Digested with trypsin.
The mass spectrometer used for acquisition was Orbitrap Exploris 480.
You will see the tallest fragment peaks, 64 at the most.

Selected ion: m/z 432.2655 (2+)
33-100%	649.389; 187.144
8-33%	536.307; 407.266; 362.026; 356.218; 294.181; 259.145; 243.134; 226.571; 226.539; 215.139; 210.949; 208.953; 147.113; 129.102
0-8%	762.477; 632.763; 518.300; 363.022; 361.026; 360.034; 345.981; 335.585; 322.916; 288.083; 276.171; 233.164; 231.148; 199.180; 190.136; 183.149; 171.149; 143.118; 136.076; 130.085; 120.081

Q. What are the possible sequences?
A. TLLEIFK
Probability: 0.99
Runners-up: nothing close

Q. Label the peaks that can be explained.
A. 187.144 a2+ | 649.389 y5+ | 243.134 LE internal | 294.181 y2+ | 215.139 b2+ | 356.218 LLE internal | 147.113 y1+ | 536.307 y4+ | 129.102 y1-H2O+ | 407.266 y3+ | 120.081 imm. F | 762.477 y6+ | 130.085 y1-NH3+ | 276.171 y2-H2O+ | 518.300 y4-H2O+

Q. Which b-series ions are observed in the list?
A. b2.

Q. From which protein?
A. Radical SAM protein (CBS1_00705, A0ABX5QPT7), residues 364 to 370.

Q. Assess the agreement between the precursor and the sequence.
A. Theoretical m/z 432.2655; mass error 0.0 ppm.